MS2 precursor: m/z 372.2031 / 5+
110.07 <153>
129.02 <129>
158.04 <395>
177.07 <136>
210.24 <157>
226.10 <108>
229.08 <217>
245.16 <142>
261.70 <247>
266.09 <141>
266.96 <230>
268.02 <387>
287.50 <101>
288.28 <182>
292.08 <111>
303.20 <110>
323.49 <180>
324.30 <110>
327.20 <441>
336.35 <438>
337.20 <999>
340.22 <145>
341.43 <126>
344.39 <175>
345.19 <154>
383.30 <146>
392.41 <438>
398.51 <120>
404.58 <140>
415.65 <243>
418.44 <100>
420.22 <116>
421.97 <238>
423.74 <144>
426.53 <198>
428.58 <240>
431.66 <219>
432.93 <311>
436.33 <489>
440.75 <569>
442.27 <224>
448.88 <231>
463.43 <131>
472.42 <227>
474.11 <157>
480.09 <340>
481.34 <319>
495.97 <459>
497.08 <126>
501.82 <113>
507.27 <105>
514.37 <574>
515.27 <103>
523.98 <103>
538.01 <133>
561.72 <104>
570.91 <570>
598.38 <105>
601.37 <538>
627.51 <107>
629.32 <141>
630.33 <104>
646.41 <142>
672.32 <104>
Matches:
* PGHKPSILMLHGFSAHK, probability 99%
Formula: C85H133N25O20S; Bond coverage: 9 of 16; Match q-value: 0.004; Protein's organism: Mus musculus; Residues the ladder does not order: P1-H3, P5-S6, G12-F13, S14-K17
Interpreted peaks: immonium H at 110.07; b3 at 292.08; y3-H2O at 337.20; y7^2 at 392.41; b8^2 at 415.65; b4 at 420.22; y4 at 442.27; y8^2 at 448.88; y13^3 at 480.09; b9^2 at 481.34; y9^2 at 514.37; b10^2 at 538.01; y10^2 at 570.91; y11^2 at 627.51; y6 at 646.41

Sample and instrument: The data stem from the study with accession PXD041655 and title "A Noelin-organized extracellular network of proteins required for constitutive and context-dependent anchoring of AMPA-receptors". Species listed for the study: Mus musculus and Rattus norvegicus. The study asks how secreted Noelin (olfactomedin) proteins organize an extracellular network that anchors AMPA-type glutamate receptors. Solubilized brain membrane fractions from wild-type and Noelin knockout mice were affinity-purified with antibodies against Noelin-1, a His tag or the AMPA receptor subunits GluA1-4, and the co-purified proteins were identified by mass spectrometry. Protease used: trypsin. Which fragmentation method? CID. Low-resolution MS/MS; allow 0.5 m/z on fragment masses.